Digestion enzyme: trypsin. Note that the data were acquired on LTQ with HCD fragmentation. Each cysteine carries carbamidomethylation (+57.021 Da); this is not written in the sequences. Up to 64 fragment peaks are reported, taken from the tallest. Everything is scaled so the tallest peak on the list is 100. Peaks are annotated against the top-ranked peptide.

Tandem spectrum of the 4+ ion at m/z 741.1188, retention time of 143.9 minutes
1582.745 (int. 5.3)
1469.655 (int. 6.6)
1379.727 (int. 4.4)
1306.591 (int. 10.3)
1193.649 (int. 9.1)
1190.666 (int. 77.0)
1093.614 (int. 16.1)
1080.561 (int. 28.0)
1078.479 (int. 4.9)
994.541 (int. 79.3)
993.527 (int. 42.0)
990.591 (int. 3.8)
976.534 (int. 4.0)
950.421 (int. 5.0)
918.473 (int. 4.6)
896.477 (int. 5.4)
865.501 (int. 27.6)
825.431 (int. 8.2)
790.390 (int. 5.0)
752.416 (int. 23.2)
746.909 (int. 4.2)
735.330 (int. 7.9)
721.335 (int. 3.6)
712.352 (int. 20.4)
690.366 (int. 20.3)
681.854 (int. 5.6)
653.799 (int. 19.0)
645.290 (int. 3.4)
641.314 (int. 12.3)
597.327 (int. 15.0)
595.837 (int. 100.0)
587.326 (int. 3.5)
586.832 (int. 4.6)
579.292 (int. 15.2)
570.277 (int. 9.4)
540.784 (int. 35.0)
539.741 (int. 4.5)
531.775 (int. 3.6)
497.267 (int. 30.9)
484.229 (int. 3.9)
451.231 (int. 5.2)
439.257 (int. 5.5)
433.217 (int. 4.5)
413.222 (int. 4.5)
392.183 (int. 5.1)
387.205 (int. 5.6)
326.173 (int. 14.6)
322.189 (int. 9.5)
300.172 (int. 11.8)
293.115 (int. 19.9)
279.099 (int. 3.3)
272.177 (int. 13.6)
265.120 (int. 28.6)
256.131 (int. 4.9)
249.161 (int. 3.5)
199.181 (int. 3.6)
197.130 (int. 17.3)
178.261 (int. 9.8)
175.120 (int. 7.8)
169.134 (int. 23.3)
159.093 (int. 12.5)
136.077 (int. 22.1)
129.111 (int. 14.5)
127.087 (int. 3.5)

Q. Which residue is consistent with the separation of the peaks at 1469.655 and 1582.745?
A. The gap amounts to 113.090; the matching residue is leucine or isoleucine (L/I) at residue mass 113.084.

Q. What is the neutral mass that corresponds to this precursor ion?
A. It is 2960.446 Da, since (m/z − 1.00728) × 4 gives that value.

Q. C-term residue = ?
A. Arginine [R].

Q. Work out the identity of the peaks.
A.
993.527  y10
540.784  y11 2+
497.267  y10 2+
1080.561  y11
136.077  imm. Y
712.352  y7
690.366  y13 2+
653.799  b11 2+
597.327  y12 2+
272.177  internal IW-CO
159.093  imm. W
641.314  y6
300.172  internal IW
1306.591  b11
570.277  y5
1193.649  y12
825.431  y8
735.330  b12 2+
175.120  y1
1469.655  b12
387.205  internal WLS
681.854  y13-NH3 2+
896.477  y9
1582.745  b13
392.183  internal LDY
790.390  b7
950.421  b8
256.131  internal SPA
1078.479  b9
413.222  y8 2+
539.741  b9 2+
433.217  y4
1379.727  y13
746.909  y14 2+
531.775  y11-H2O 2+
127.087  a2
645.290  b11-NH3 2+
279.099  internal DY

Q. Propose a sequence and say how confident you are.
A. GPQEQHLCQLDYIWLSPALAAHNSGR
Certainty: very high
Close rivals: nothing close